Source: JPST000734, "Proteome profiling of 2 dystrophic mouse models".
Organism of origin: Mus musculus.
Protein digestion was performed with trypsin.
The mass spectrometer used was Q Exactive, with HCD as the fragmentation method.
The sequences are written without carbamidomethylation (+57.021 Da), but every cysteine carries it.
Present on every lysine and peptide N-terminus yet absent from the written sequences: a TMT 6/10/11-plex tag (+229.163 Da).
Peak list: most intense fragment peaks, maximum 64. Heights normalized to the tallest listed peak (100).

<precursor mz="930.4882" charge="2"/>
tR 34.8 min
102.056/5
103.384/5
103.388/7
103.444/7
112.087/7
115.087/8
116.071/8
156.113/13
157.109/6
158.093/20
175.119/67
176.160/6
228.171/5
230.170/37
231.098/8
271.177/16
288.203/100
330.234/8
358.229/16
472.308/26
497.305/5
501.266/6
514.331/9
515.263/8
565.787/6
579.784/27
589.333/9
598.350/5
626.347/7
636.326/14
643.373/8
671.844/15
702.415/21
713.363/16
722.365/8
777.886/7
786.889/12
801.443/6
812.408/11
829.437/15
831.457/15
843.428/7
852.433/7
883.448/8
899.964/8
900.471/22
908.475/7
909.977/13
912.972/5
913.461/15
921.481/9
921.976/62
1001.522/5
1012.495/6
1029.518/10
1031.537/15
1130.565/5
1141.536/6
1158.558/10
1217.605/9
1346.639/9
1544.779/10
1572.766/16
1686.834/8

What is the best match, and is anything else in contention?
QREGEAEELATELR (confidence 99%)

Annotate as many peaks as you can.
175.119 = y1 +R | 288.203 = y2 +L | 589.333 = y5 +ATE | 702.415 = y6 +L | 831.457 = y7 +E | 1031.537 = y9 +AE | 1217.605 = y11 +GE | 1346.639 = y12 +E | 358.229 = b1 +Q | 514.331 = b2 +R | 643.373 = b3 +E | 829.437 = b5 +GE | 900.471 = b6 +A | 1029.518 = b7 +E | 515.263 = b7^2 | 1158.558 = b8 +E | 579.784 = b8^2 | 636.326 = b9^2 +L | 671.844 = b10^2 +A | 722.365 = b11^2 +T | 1572.766 = b12 +E | 786.889 = b12^2 | 843.428 = b13^2 +L | 157.109 = y1-H2O | 158.093 = y1-NH3 | 271.177 = y2-NH3 | 501.266 = y4-NH3 | 497.305 = b2-NH3 | 626.347 = b3-NH3 | 812.408 = b5-NH3 | 883.448 = b6-NH3 | 1012.495 = b7-NH3 | 1141.536 = b8-NH3 | 713.363 = b11-H2O^2 | 777.886 = b12-H2O^2 | 330.234 = a1 | 801.443 = a5 | 1001.522 = a7 | 1130.565 = a8 | 1544.779 = a12 | 921.481 = p-H2O^2 | 921.976 = p-NH3^2 | 231.098 = int. TE | 102.056 = imm E | 112.087 = imm R-NH3 | 230.170 = cleaved tag

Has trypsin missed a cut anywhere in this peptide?
Total missed: 1 (after R2).